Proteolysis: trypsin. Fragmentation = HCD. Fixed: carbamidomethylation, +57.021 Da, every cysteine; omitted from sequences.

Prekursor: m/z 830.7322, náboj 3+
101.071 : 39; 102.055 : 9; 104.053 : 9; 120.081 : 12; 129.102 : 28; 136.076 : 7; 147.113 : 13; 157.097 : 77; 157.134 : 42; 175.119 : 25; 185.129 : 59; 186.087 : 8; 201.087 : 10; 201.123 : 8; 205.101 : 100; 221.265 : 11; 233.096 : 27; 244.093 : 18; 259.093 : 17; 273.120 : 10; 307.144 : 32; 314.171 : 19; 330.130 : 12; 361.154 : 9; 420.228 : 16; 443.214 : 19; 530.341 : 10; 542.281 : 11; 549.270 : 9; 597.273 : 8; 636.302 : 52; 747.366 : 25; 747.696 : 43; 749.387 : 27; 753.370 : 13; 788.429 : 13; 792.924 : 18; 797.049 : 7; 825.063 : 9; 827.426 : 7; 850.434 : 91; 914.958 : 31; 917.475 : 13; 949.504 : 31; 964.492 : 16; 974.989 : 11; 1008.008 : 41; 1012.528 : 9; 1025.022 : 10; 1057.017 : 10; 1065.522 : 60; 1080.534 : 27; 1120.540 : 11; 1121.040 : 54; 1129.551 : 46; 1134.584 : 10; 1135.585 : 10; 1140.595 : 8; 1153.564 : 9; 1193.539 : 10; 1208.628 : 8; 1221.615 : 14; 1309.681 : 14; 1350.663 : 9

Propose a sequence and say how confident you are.
#1 TMQDSVEDFKTKYEEEINKR	almost certain, 99%

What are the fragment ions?
| m/z | ion |
|---|---|
| 205.101 | a2 |
| 850.434 | y13^2+ |
| 1065.522 | y17^2+ |
| 1121.040 | y18-NH3^2+ |
| 1129.551 | y18^2+ |
| 1008.008 | y16^2+ |
| 101.071 | Q immonium |
| 914.958 | y14^2+ |
| 233.096 | b2 |
| 1080.534 | y8 |
| 175.119 | y1 |
| 244.093 | internal-QD |
| 792.924 | y12^2+ |
| 259.093 | internal-EE |
| 964.492 | y15^2+ |
| 1309.681 | y10 |
| 917.475 | y7 |
| 788.429 | y6 |
| 753.370 | y18^3+ |
| 120.081 | F immonium |
| 1120.540 | y18-H2O^2+ |
| 530.341 | y4 |
| 1057.017 | y17-NH3^2+ |
| 104.053 | M immonium |
| 102.055 | E immonium |
| 825.063 | parent-NH3^3+ |
| 361.154 | b3 |
| 1208.628 | y9 |
| 136.076 | Y immonium |
| 797.049 | y19^3+ |
Probable co-eluting peptide: LAEEVNDKLQESGQVTISELCK, charge 3, m/z 830.75; its peaks: y1 147.113, b2 185.129, y2 307.144, b3 314.171, y3 420.228, b4 443.214, b5 542.281, y4 549.270, y5 636.302, y6 749.387, y8 949.504, b9 1012.528, y10 1134.584, b10 1140.595, y11 1221.615, y12 1350.663